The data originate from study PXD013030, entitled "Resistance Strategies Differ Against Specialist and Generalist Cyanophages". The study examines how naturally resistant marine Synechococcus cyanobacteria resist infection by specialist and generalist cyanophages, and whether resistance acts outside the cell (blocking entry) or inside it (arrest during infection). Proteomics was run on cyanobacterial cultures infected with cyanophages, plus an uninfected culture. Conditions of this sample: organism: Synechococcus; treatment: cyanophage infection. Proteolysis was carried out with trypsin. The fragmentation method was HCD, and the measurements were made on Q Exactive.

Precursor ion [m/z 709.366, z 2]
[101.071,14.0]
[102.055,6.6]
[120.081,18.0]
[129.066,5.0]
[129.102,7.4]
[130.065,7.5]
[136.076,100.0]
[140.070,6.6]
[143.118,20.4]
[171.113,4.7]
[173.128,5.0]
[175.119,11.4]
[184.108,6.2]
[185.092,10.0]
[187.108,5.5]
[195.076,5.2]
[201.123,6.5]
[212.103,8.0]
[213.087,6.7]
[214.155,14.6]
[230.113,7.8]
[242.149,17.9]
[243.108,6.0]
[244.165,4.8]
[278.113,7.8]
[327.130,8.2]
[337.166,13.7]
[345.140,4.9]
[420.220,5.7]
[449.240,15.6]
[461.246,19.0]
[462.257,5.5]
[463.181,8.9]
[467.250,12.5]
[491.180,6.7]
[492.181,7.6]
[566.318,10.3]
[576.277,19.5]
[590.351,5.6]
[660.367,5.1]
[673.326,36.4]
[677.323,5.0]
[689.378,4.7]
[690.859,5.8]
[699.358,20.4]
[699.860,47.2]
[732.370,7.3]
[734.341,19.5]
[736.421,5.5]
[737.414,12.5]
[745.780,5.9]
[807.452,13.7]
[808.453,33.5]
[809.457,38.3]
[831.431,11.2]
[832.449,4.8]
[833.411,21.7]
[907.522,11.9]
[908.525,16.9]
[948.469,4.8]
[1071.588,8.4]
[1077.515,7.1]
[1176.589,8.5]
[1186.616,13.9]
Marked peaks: 175.119 (y1 +R); 689.378 (y6); 948.469 (y8 +QM); 1077.515 (y9 +E); 1176.589 (y10 +V); 171.113 (b1 +(+57.02)-L); 242.149 (b2 +A); 143.118 (a1); 214.155 (a2); 101.071 (Imm-Q); 102.055 (Imm-E)
What it could be:
#1 (+57.02)-LAVEQMLGALC(+57.02)R (prob. 0.40)